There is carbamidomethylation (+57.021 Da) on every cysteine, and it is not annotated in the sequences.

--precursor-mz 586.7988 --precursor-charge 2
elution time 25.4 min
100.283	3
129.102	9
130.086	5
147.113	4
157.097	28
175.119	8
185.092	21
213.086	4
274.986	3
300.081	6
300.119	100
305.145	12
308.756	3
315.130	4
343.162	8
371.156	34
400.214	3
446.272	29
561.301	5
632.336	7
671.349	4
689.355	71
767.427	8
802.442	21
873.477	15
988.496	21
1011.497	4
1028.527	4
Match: [+26.0157]-SADAIGADALSR (high, 85%)
Modified residues: an acetaldehyde adduct on the N-terminus
Theoretical neutral mass: 1171.5833 Da
Precursor mass error: -0.2 ppm
Matched intensity: 80%
Bonds covered: 8 of 11
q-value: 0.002
Precursor neutral mass: 1171.583 Da
Stretches of unproven order: S1-A2, A9-S11
Peak annotations: y1 +R at 175.119; y4 +ALS at 446.272; y5 +D at 561.301; y6 +A at 632.336; y7 +G at 689.355; y8 +I at 802.442; y9 +A at 873.477; b2 +[+26.0157]-SA at 185.092; b3 +D at 300.119; b4 +A at 371.156; y7-H2O at 671.349; a2 at 157.097; a4 at 343.162; internal GADA at 315.130

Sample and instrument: The study covers Gasterosteus aculeatus and Schistocephalus solidus. The study characterises excretory–secretory proteins likely involved in the interaction between the tapeworm Schistocephalus solidus and its intermediate host, the three-spined stickleback. Combined washes of the body cavity of infected fish and of the parasite surface (samples 5–8) were compared with body cavity washes of uninfected fish (samples 1–4) by nLC–MS/MS. The sample: setting: wild-caught, freshwater lake. Protease: trypsin. Measured on Q Exactive HF-X.